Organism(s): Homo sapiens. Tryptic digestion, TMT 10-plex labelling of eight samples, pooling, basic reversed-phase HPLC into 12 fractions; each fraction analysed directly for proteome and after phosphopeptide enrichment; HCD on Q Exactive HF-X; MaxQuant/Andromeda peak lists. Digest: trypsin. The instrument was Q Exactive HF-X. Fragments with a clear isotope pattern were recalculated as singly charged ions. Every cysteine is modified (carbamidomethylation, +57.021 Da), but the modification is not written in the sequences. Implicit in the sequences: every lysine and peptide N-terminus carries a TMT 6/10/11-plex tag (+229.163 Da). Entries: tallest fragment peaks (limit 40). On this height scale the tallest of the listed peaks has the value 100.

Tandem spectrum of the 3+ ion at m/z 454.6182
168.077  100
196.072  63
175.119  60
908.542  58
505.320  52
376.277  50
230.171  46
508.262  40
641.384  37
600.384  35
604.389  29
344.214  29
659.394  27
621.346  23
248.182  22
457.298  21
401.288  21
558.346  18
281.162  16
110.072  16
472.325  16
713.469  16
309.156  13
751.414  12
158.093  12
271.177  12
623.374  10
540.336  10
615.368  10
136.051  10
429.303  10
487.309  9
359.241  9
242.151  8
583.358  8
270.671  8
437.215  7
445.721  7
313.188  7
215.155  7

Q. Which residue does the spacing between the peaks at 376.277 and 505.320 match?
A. The spacing of 129.043 matches glutamate (E), whose residue mass is 129.043.

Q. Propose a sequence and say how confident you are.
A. NITTVVEK (confidence 0.99)

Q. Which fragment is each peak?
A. 505.320 [y2+], 376.277 [y1+], 230.171 [cleaved tag], 641.384 [b4-H2O+], 604.389 [y3+], 344.214 [b1+], 659.394 [b4+], 457.298 [b2+], 558.346 [b3+], 540.336 [b3-H2O+], 429.303 [a2+], 487.309 [y2-H2O+]

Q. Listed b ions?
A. b1, b2, b3 and b4.

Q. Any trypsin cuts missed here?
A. No missed cleavages.

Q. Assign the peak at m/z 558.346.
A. The ion b3+ accounts for m/z 558.346: the first 3 residues (NIT), charge 1+.

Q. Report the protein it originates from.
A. Exocyst complex component 6 (EXOC6, Q8TAG9), residues 124 to 131.